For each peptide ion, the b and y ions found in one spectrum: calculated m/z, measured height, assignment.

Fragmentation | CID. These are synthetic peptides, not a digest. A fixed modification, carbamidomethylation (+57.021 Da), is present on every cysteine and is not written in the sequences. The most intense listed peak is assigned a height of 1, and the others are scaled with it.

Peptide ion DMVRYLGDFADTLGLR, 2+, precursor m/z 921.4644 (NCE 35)
    288.203; 0.01 = y2
    345.224; 0.01 = y3
    346.143; 0.01 = b3
    458.309; 0.02 = y4
    475.724; 0.01 = b8^2
    502.244; 0.03 = b4
    504.261; 0.01 = y9^2
    549.258; 0.01 = b9^2
    559.356; 0.51 = y5
    589.314; 0.01 = y11^2
    642.290; 0.01 = b11^2
    665.308; 0.01 = b5
    670.846; 0.01 = y12^2
    674.383; 0.02 = y6
    692.814; 0.02 = b12^2
    745.420; 0.02 = y7
    748.896; 0.03 = y13^2
    749.356; 0.03 = b13^2
    777.867; 0.02 = b14^2
    778.392; 0.03 = b6
    798.431; 0.03 = y14^2
    834.409; 0.01 = b15^2
    835.413; 0.09 = b7
    863.951; 1.00 = y15^2
    892.489; 0.67 = y8
    950.440; 0.61 = b8
    1007.516; 0.03 = y9
    1064.537; 0.12 = y10
    1097.508; 0.02 = b9
    1168.546; 0.09 = b10
    1177.621; 0.07 = y11
    1283.573; 0.50 = b11
    1340.684; 0.10 = y12
    1384.620; 0.02 = b12
    1497.704; 0.02 = b13
    1554.726; 0.01 = b14
    1595.854; 0.01 = y14
    1667.810; 0.03 = b15

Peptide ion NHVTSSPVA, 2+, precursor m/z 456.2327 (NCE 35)
    189.123; 0.03 = y2
    252.109; 0.01 = b2
    270.132; 0.03 = b5^2
    286.176; 0.22 = y3
    313.648; 0.01 = b6^2
    351.178; 0.02 = b3
    362.175; 0.61 = b7^2
    373.208; 0.74 = y4
    399.211; 0.06 = y8^2
    411.709; 1.00 = b8^2
    460.240; 0.01 = y5
    539.257; 0.03 = b5
    561.288; 0.02 = y6
    626.289; 0.18 = b6
    660.356; 0.01 = y7
    723.342; 0.06 = b7
    797.415; 0.01 = y8
    822.410; 0.04 = b8

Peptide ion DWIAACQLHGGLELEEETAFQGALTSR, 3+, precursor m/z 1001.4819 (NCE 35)
    302.674; 0.01 = y6^2
    363.199; 0.14 = y3
    415.198; 0.05 = b3
    440.238; 0.04 = y8^2
    476.283; 0.25 = y4
    486.235; 0.03 = b4
    526.280; 0.06 = y10^2
    547.320; 0.10 = y5
    548.256; 0.08 = b9^2
    557.272; 0.06 = b5
    604.341; 0.41 = y6
    605.277; 0.14 = b11^2
    655.323; 0.04 = y12^2
    717.302; 0.09 = b6
    726.340; 0.16 = b13^2
    732.400; 0.28 = y7
    776.386; 0.11 = y14^2
    782.882; 0.17 = b14^2
    845.361; 0.17 = b7
    847.404; 0.23 = b15^2
    879.468; 0.60 = y8
    897.449; 0.12 = y16^2
    911.925; 0.30 = b16^2
    925.960; 0.64 = y17^2
    950.505; 0.30 = y9
    954.471; 0.14 = y18^2
    958.445; 0.41 = b8
    976.446; 0.40 = b17^2
    1026.970; 0.25 = b18^2
    1051.553; 0.17 = y10
    1062.489; 0.54 = b19^2
    1079.542; 0.09 = y20^2
    1095.504; 0.09 = b9
    1143.572; 0.30 = y21^2
    1152.526; 0.07 = b10
    1180.596; 0.84 = y11
    1200.052; 1.00 = b21^2
    1209.547; 0.15 = b11
    1223.587; 0.09 = y22^2
    1228.563; 0.48 = b22^2
    1259.106; 0.10 = y23^2
    1264.082; 0.41 = b23^2
    1294.624; 0.09 = y24^2
    1309.638; 0.28 = y12
    1320.624; 0.94 = b24^2
    1322.631; 0.11 = b12
    1371.147; 0.61 = b25^2
    1414.663; 0.29 = b26^2
    1438.681; 0.05 = y13
    1451.674; 0.03 = b13
    1551.765; 0.01 = y14
    1564.758; 0.05 = b14
    1680.807; 0.01 = y15
    1693.800; 0.04 = b15
    1793.892; 0.02 = y16
    1907.935; 0.01 = y18
    1951.885; 0.04 = b17

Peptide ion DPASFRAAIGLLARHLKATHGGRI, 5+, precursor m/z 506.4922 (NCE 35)
    173.116; 0.01 = y3^2
    180.440; 0.01 = y5^3
    201.627; 0.11 = y4^2
    213.087; 0.29 = b2
    214.122; 0.04 = y6^3
    270.156; 0.11 = y5^2
    280.500; 0.07 = y8^3
    284.124; 0.31 = b3
    288.203; 0.06 = y2
    318.194; 0.04 = y9^3
    320.680; 0.09 = y6^2
    337.666; 0.08 = b6^2
    345.224; 0.05 = y3
    356.198; 0.13 = y7^2
    371.156; 0.18 = b4
    373.185; 0.10 = b7^2
    402.246; 0.27 = y4
    420.246; 0.09 = y8^2
    465.246; 0.21 = b9^2
    476.788; 0.61 = y9^2
    477.288; 0.61 = y13^3
    480.609; 1.00 = b14^3
    514.983; 0.11 = y14^3
    518.225; 0.02 = b5
    526.295; 0.05 = b15^3
    539.305; 0.20 = y5
    545.317; 0.09 = y10^2
    550.298; 0.06 = b11^2
    595.364; 0.27 = y17^3
    606.688; 0.12 = b17^3
    606.840; 0.12 = b12^2
    623.368; 0.06 = y11^2
    630.367; 0.09 = b18^3
    640.353; 0.10 = y6
    642.359; 0.09 = b13^2
    658.887; 0.07 = y12^2
    664.050; 0.06 = b19^3
    671.076; 0.05 = y19^3
    674.326; 0.06 = b6
    709.736; 0.04 = b20^3
    711.390; 0.11 = y7
    715.429; 0.07 = y13^2
    720.099; 0.16 = y20^3
    728.743; 0.03 = b21^3
    745.363; 0.08 = b7
    747.750; 0.02 = b22^3
    749.110; 0.03 = y21^3
    788.939; 0.03 = b15^2
    799.784; 0.03 = b23^3
    800.481; 0.03 = y15^2
    805.140; 0.02 = y23^3
    816.400; 0.09 = b8
    839.485; 0.04 = y8
    845.481; 0.02 = b16^2
    892.542; 0.01 = y17^2
    909.529; 0.02 = b17^2
    929.484; 0.01 = b9
    945.047; 0.01 = b18^2
    952.569; 0.01 = y9
    986.505; 0.01 = b10
    995.571; 0.01 = b19^2
    1079.645; 0.01 = y20^2
    1099.589; 0.01 = b11
    1158.680; 0.01 = y22^2
    1199.172; 0.01 = b23^2

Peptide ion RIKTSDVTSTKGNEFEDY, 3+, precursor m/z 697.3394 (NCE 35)
    250.171; 0.01 = b4^2
    270.192; 0.01 = b2
    297.108; 0.11 = y2
    351.201; 0.03 = b6^2
    398.287; 0.01 = b3
    400.735; 0.05 = b7^2
    426.151; 0.02 = y3
    451.259; 0.04 = b8^2
    494.775; 0.02 = b9^2
    499.335; 0.01 = b4
    501.214; 0.01 = y8^2
    545.299; 0.02 = b10^2
    573.219; 0.06 = y4
    586.367; 0.03 = b5
    595.254; 0.01 = y10^2
    609.346; 0.12 = b11^2
    645.778; 0.01 = y11^2
    701.394; 0.01 = b6
    702.262; 0.01 = y5
    759.400; 0.19 = b14^2
    796.342; 0.01 = y14^2
    800.462; 0.04 = b7
    816.305; 0.01 = y6
    832.934; 0.38 = b15^2
    846.865; 0.01 = y15^2
    873.326; 0.03 = y7
    897.455; 1.00 = b16^2
    901.510; 0.02 = b8
    954.969; 0.57 = b17^2
    967.455; 0.01 = y17^2
    988.542; 0.01 = b9
    1001.421; 0.03 = y8
    1089.590; 0.01 = b10
    1102.469; 0.02 = y9
    1189.501; 0.03 = y10
    1217.685; 0.01 = b11
    1274.706; 0.01 = b12
    1290.548; 0.02 = y11
    1389.617; 0.01 = y12
    1504.644; 0.01 = y13
    1517.792; 0.01 = b14